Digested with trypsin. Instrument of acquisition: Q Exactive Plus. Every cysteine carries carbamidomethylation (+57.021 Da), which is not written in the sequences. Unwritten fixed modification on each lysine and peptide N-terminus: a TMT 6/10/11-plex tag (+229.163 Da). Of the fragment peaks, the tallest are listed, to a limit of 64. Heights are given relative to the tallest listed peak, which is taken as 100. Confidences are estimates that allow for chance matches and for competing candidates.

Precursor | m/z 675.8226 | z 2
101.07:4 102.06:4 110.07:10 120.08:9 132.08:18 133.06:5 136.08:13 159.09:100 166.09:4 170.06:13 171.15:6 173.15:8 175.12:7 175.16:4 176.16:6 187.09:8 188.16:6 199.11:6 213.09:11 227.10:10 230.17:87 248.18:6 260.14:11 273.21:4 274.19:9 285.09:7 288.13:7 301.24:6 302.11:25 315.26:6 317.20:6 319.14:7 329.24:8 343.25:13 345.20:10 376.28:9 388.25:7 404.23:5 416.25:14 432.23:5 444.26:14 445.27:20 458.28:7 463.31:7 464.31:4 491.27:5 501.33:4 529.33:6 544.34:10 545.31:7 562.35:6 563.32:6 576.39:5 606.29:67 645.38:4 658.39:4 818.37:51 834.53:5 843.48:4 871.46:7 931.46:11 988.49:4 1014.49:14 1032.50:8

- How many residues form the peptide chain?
  10 residues in total.

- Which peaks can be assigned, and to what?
  133.06 = y1; 319.14 = y2; 317.20 = b1; 404.23 = b2; 491.27 = b3; 606.29 = b4; 818.37 = b6; 931.46 = b7; 1032.50 = b8; 302.11 = y2-NH3; 1014.49 = b8-H2O; 159.09 = imm(W); 230.17 = cleaved tag

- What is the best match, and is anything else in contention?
  1) SSSDPDLTWN [99%]

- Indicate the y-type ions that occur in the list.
  y1 and y2.

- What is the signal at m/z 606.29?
  Peak at m/z 606.29, assigned b4: the first 4 residues (SSSD), charge 1+.

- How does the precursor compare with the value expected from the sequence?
  From the calculated m/z, 675.8224, an error of +0.3 ppm follows.

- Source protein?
  Serotransferrin (TF, P27425), residues 457 to 466 (not unique: other genes encoding it, 1).